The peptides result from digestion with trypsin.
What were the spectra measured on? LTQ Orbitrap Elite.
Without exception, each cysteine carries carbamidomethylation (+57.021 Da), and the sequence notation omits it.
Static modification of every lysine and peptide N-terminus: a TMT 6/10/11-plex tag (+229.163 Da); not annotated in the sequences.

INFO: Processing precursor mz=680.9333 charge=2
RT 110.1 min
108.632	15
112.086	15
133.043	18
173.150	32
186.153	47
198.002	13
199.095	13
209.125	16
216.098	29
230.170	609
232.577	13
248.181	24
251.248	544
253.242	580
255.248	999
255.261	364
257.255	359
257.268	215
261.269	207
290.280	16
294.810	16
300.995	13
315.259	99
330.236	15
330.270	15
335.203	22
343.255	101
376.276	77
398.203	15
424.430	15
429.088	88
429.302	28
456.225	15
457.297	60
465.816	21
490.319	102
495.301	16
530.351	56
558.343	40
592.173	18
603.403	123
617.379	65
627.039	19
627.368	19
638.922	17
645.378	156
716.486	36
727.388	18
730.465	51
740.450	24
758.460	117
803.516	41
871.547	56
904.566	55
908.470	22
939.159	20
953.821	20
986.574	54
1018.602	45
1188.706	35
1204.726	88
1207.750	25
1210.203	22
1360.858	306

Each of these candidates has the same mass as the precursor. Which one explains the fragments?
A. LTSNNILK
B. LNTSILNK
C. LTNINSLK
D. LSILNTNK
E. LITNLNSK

Result: B, LNTSILNK. Matched b and y ions by option: 5 for A, 13 for B, 5 for C, 5 for D and 3 for E.

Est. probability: 99%
Ion assignments:
230.170 intact tag
315.259 a1
343.255 b1
376.276 y1
429.302 a2
457.297 b2
490.319 y2
530.351 a3
558.343 b3
603.403 y3
617.379 a4
627.368 b4-18
645.378 b4
716.486 y4
730.465 a5
740.450 b5-18
758.460 b5
803.516 y5
871.547 b6
904.566 y6
1018.602 y7
1360.858 precursor